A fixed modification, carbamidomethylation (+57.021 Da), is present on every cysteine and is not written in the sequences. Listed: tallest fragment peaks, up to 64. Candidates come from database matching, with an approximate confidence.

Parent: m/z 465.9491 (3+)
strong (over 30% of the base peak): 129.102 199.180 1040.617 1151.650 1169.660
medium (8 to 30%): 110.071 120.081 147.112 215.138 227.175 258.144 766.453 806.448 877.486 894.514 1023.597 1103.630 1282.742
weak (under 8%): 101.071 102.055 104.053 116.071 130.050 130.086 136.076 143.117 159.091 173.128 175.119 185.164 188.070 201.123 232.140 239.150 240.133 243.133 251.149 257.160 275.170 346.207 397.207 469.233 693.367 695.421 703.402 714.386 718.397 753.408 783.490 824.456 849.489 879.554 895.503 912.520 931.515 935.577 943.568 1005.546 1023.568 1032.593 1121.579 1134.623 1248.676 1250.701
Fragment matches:
m/z 101.071: immonium Q
m/z 102.055: immonium E
m/z 129.102: y1-H2O
m/z 130.086: y1-NH3
m/z 147.112: y1
m/z 173.128: internal SL-CO
m/z 199.180: a2
m/z 201.123: internal SL
m/z 215.138: internal IE-CO
m/z 227.175: b2
m/z 243.133: internal IE
m/z 257.160: y2-H2O
m/z 258.144: y2-NH3
m/z 275.170: y2
m/z 346.207: y3
m/z 695.421: internal PSLRQL
m/z 943.568: y8
m/z 1023.597: y9-NH3
m/z 1040.617: y9
m/z 1151.650: y10-H2O
m/z 1169.660: y10
m/z 1282.742: y11
Leading candidate: IIEPSLRQLAQK, probability 99%
PTMs: none | Calculated monoisotopic mass: 1394.8245 Da | Bonds covered: 7 of 11 | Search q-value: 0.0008 | Source protein: Ubiquitin-ribosomal protein eL40 fusion protein (Uba52, P62984) | Location: 77-88 | Species: Mus musculus | Neutral mass: 1394.825 Da

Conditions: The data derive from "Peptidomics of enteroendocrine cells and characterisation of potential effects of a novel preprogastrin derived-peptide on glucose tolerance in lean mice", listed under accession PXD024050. The sample was sourced from Mus musculus. No protease was added before measurement. Mass spectrometer: Q Exactive.